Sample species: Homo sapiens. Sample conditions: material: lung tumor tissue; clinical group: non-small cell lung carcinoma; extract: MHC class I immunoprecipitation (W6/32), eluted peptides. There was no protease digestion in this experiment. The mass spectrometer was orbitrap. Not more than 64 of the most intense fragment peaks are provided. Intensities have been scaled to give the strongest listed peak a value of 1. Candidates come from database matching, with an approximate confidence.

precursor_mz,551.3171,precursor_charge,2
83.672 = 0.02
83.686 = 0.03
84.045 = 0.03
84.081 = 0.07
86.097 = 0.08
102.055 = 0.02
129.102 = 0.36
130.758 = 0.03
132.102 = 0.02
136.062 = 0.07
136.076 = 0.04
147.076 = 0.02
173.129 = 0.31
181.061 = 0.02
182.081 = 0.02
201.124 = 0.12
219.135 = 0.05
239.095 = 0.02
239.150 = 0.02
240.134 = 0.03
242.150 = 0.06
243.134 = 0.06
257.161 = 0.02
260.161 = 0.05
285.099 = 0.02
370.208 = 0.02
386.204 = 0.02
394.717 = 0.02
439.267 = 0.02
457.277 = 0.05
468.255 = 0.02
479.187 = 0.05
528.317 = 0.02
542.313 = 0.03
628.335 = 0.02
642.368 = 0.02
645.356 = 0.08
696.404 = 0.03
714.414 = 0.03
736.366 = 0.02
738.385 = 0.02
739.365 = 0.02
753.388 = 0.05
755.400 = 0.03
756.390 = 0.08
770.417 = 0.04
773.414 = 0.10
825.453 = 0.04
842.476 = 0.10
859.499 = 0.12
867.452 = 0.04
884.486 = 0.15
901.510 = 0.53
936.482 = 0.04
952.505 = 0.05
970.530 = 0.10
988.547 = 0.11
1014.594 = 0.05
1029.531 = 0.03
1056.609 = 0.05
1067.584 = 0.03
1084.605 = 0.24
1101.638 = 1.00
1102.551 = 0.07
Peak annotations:
m/z 901.510: y7
m/z 173.129: a2
m/z 884.486: y7-NH3
m/z 201.124: b2
m/z 773.414: y6
m/z 970.530: b8
m/z 842.476: b7
m/z 86.097: imm(L/I)
m/z 756.390: y6-NH3
m/z 645.356: y5
m/z 84.081: imm(K-NH3)
m/z 242.150: y2-H2O
m/z 243.134: y2-NH3
m/z 457.277: b4
m/z 260.161: y2
m/z 1014.594: y8
m/z 825.453: b7-NH3
m/z 714.414: b6
m/z 696.404: b6-H2O
m/z 755.400: y6-H2O
m/z 84.045: imm(E-H2O)
m/z 542.313: prec-H2O^2
m/z 370.208: y3-H2O
m/z 132.102: y1
m/z 386.204: internal-QKE
m/z 628.335: y5-NH3
m/z 439.267: b4-H2O
m/z 102.055: imm(E)
m/z 257.161: internal-KQ
What it could be:
1. SLKQKEQQL (99%)
Modified residues: none
Precursor mass error: +0.6 ppm
Bonds covered: 7 of 8
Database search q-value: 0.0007
From protein: Nuclear mitotic apparatus protein 1 (NUMA1, Q14980)
Location: 559-567